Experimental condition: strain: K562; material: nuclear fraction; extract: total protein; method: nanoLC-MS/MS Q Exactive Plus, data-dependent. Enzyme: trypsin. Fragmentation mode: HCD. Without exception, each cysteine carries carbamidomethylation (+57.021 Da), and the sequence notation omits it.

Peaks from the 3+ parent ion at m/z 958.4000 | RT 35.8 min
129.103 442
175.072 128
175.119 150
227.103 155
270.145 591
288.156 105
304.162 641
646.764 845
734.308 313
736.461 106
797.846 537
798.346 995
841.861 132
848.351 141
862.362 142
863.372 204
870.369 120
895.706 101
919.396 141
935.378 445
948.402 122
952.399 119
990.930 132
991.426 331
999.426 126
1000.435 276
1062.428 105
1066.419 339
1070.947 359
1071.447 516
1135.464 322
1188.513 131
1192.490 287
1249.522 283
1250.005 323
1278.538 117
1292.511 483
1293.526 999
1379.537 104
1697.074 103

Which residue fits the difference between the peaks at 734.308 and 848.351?
The peaks are 114.043 apart, matching asparagine (N) with residue mass 114.043.

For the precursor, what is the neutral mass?
2872.178 Da, found by subtracting 1.00728 from the m/z and multiplying the difference by 3.

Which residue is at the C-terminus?
Residue: arginine (R).

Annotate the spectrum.
  175.07 b2
  175.12 y1
  227.10 int. PE
  270.15 b3-H2O
  288.16 b3
  304.16 y2
  646.76 y11 2+
  734.31 y6
  848.35 y7
  862.36 y15 2+
  935.38 y8
  952.40 parent-H2O 3+
  990.93 y18 2+
  1062.43 y19-NH3 2+
  1066.42 y9
  1070.95 y19 2+
  1071.45 y19 2+ 13C
  1135.46 y20 2+
  1192.49 y21 2+
  1250.01 y22 2+
  1292.51 y11
  1293.53 y23 2+
  1379.54 y12

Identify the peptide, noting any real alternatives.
{"SSLSN[Deamidated]NECGSLDKTSPEMSNSNNDER": "90%", "SSLSNN[Deamidated]ECGSLDKTSPEMSNSNNDER": "5%"}
Positional isomers that this scan does not fully resolve.

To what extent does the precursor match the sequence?
Error in ppm: +2.0 (calculated m/z 958.3981).